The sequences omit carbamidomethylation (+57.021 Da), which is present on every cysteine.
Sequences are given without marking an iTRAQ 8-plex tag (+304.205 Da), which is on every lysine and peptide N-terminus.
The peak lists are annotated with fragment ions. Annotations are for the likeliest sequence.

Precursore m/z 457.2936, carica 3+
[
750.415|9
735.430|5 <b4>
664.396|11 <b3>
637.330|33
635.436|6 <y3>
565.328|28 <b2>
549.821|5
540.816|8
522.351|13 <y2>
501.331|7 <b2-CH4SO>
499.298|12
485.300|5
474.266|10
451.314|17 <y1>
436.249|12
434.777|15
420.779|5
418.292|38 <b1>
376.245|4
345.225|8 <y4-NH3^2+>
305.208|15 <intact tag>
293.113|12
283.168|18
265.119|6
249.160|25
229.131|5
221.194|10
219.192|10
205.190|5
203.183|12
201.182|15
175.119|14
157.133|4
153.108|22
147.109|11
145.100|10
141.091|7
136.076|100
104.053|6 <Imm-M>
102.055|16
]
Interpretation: LM(+15.99)VALAK
How sure: 0.99
Mods: oxidation on M2
Elemental formula: C48[13C]14H112N14[15N]2O15S
Order not shown by the fragments: none

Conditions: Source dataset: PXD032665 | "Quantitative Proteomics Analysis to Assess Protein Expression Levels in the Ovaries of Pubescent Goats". Taxonomy: Capra hircus. The study compares ovarian protein abundance between prepubertal and pubertal goats of an indigenous breed to find proteins linked to puberty onset. Left ovaries from three prepubertal and three pubertal goats were labelled with iTRAQ, pooled and analysed together by LC-MS/MS. Recorded for this sample: strain: Anhui white goat; material: ovary; itraq mix: prepubertal and pubertal ovaries. Enzyme used for proteolysis: trypsin. The instrument in this experiment was Q Exactive HF.